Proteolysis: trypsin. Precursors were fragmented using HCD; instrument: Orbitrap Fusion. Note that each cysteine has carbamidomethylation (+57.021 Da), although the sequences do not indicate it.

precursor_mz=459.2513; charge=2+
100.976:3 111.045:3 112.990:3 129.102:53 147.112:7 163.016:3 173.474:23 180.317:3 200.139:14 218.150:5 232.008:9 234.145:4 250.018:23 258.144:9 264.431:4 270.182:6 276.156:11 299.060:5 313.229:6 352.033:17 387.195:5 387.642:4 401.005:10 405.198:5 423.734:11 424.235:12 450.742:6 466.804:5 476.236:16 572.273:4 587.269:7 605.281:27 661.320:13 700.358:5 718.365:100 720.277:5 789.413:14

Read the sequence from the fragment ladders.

For the precursor at m/z 459.2513 in charge state 2+, the neutral mass is 916.488 Da.

Stepping through the y ions from the C-terminus, beginning from water plus a proton (19.018):
y1 147.112: +128.094 = K
y2 276.156: +129.044 = E
y3 405.198: +129.042 = E
y4 476.236: +71.038 = A
y5 605.281: +129.045 = E
y6 718.365: +113.084 = L/I
The last y ion falls 199.13 short of MH+, which corresponds to maybe A + K; order not shown

Beginning at a proton (1.007), read the b ions from the N-terminus:
b2 200.139: +199.132 = maybe A + K; order not shown
b3 313.229: +113.090 = L/I

What the steps support is {199.132}LEAEEK; they leave the rest open. Each L may be isoleucine.

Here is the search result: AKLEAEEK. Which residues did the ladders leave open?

199.132 Da is AK, whose residues add up to 199.132.
The whole peptide comes to 916.487 Da, against 916.488 measured.

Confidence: confident, 99%
Labelled peaks:
- y1, 147.112
- y2, 276.156
- y3, 405.198
- y4, 476.236
- y5, 605.281
- y6, 718.365
- y7(2+), 423.734
- b2, 200.139
- b3, 313.229
- y1-18, 129.102
- y2-18, 258.144
- y3-18, 387.195
- y5-18, 587.269
- y6-18, 700.358
- precursor-17(2+), 450.742
- y7(2+) isotope, 424.235